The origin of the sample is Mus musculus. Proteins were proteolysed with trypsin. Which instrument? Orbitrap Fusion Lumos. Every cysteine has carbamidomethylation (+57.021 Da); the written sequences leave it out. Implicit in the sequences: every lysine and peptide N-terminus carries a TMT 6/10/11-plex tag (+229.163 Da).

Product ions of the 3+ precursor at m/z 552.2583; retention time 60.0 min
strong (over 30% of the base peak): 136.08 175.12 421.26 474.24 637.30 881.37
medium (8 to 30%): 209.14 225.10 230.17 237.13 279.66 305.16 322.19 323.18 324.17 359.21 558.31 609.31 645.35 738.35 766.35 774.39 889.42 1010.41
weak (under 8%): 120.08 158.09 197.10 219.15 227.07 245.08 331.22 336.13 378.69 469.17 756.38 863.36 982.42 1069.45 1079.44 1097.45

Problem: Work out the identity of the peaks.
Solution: y(1) = 175.12, y(2) = 322.19, y(3) = 421.26, y(4) = 558.31, y(4)(2+) = 279.66, y(5) = 645.35, y(5)(2+) = 323.18, y(6) = 774.39, y(7) = 889.42, b(1) = 359.21, b(2) = 474.24, b(3) = 637.30, b(4) = 766.35, b(5) = 881.37, b(6) = 1010.41, b(7) = 1097.45, y(1)-17 = 158.09, y(2)-17 = 305.16, y(6)-18 = 756.38, y(6)-18(2+) = 378.69, b(5)-18 = 863.36, b(7)-18 = 1079.44, a(1) = 331.22, a(3) = 609.31, a(4) = 738.35, a(6) = 982.42, a(7) = 1069.45, int. SH-28 = 197.10, int. HV-28 = 209.14, int. SH = 225.10, int. ED-18 = 227.07, int. HV = 237.13, int. ED = 245.08, int. SHV = 324.17, int. DESH = 469.17, imm(F) = 120.08, imm(Y) = 136.08, tag ion = 230.17

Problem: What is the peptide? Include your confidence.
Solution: EDYEDESHVFR
Certainty: 0.99
Also possible: -

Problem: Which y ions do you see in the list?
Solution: y1, y2, y3, y4, y5, y6 and y7.

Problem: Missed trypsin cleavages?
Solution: Zero.